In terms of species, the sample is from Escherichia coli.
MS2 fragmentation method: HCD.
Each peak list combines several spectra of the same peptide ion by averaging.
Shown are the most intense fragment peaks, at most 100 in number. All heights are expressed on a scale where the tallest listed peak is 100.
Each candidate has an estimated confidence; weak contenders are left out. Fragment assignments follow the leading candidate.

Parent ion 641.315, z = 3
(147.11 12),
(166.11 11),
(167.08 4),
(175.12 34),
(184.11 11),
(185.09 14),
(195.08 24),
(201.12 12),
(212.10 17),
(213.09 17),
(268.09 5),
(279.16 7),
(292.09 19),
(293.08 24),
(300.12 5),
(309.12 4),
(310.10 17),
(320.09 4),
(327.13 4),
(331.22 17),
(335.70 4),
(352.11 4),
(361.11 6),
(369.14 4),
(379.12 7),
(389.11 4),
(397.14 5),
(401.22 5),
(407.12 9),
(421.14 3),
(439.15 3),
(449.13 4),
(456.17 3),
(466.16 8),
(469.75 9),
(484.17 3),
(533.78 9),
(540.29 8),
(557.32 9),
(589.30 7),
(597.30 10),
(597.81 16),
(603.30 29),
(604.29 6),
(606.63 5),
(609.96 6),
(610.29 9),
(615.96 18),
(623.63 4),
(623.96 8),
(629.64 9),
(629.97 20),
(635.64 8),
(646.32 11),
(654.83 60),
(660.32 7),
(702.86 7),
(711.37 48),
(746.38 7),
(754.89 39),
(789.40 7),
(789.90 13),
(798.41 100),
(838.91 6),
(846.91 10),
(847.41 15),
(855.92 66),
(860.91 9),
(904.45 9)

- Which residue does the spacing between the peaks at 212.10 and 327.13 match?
  The two peaks differ by 115.03; this matches aspartate (D), residue mass 115.03.

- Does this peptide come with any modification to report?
  No modifications to list.

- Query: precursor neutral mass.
  From (m/z − 1.00728) × 3 we get 1920.923 Da.

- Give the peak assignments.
  798.41 = y13 2+, 855.92 = y14 2+, 654.83 = y10 2+, 711.37 = y11 2+, 754.89 = y12 2+, 175.12 = y1, 603.30 = y15 3+, 195.08 = b2-NH3, 331.22 = y2, 213.09 = internal-PD, 310.10 = b3-NH3, 212.10 = b2, 597.81 = y9 2+, 847.41 = y14-NH3 2+, 185.09 = internal-PD-CO, 789.90 = y13-NH3 2+, 201.12 = internal-SL, 166.11 = y2 2+, 184.11 = a2, 646.32 = y10-NH3 2+, 846.91 = y14-H2O 2+, 469.75 = y7 2+, 557.32 = y4, 904.45 = y15 2+, 533.78 = y8 2+, 635.64 = parent-NH3 3+, 540.29 = y4-NH3, 702.86 = y11-NH3 2+, 789.40 = y13-H2O 2+, 279.16 = y4 2+, 746.38 = y12-NH3 2+, 589.30 = y9-NH3 2+, 401.22 = y6 2+, 397.14 = b4-NH3, 300.12 = internal-PDS, 335.70 = y5 2+, 327.13 = b3, 309.12 = b3-H2O, 484.17 = b5-NH3

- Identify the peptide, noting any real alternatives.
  {"NPDSSLNQQHMLPERR": 0.99}